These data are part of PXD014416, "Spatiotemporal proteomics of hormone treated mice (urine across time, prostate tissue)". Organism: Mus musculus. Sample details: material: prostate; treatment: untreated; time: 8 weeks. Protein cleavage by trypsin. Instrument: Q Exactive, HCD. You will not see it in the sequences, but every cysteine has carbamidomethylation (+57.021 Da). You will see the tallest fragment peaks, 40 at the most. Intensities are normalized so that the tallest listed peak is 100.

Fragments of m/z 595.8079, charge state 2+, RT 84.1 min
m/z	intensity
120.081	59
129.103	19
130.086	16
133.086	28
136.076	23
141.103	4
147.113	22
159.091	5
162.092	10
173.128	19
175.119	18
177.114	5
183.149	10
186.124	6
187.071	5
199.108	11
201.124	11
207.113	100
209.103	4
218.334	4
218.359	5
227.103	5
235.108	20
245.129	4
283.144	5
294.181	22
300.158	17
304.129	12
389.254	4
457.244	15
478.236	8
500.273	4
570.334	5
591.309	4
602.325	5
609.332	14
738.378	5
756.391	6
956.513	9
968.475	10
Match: SFSLGEIYFK
Conf.: 99%
Chemical formula: C58H83N11O16
Calculated monoisotopic mass: 1189.6019 Da
Backbone bonds with an ion: 6 of 9
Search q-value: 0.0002
Measured neutral mass: 1189.601 Da
Residues whose order the peaks leave open: S1-F2, S3-L4, G5-E6
Fragment ions: 147.113 (y1); 294.181 (y2); 457.244 (y3); 570.334 (y4); 756.391 (y6); 956.513 (y8); 235.108 (b2); 129.103 (y1-H2O); 130.086 (y1-NH3); 738.378 (y6-H2O); 304.129 (b3-H2O); 207.113 (a2); 173.128 (int SL-CO); 187.071 (int GE); 201.124 (int SL); 300.158 (int LGE); 120.081 (Imm-F); 136.076 (Imm-Y)